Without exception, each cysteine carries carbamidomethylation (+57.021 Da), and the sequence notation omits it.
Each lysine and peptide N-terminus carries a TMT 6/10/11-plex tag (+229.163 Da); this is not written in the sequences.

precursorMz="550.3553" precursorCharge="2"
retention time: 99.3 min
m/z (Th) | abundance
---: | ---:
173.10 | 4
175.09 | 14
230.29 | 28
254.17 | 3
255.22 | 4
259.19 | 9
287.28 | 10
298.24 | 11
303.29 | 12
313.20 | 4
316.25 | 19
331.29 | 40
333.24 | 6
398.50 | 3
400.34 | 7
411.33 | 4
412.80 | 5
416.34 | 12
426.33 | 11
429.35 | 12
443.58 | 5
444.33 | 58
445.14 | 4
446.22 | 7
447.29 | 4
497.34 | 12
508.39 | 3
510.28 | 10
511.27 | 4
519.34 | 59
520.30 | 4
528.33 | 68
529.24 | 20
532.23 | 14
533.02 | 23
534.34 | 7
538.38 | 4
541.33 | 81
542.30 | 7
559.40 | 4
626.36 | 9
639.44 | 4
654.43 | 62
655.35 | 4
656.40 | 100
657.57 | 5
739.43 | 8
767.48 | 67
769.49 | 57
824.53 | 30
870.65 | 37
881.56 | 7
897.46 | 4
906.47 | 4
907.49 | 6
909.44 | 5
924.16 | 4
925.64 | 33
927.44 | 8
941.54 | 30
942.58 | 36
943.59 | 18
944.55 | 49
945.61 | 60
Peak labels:
y1 175.09
y2-NH3 259.19
a1 303.29
y3-NH3 316.25
b1 331.29
y3 333.24
a2 416.34
b2-H2O 426.33
b2 444.33
b2 M+1 445.14
y4 446.22
y5 559.40
y6-NH3 639.44
b4 654.43
b4 M+1 655.35
y6 656.40
y6 M+1 657.57
b5 767.48
y7 769.49
b6 824.53
b7-H2O 907.49
b7 925.64
Matches:
* TLPLLGTR (99%)
PTMs: only the fixed ones; Theoretical neutral mass: 1098.6964 Da; Precursor error: -0.3 ppm; Explained intensity: 45%; Bond coverage: 7 of 7; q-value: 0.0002; Protein's organism: Paratrimastix pyriformis; Measured neutral mass: 1098.696 Da; Order taken from the database: none

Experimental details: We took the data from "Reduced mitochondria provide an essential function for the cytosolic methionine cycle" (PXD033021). Derived from Paratrimastix pyriformis. Recorded for this sample: material: cells; tmt channels: differential centrifugation subcellular fractions (LOPIT). Protease: trypsin. MS2 spectra: CID, acquired on Orbitrap Fusion. Fragment m/z values are accurate only to about 0.5.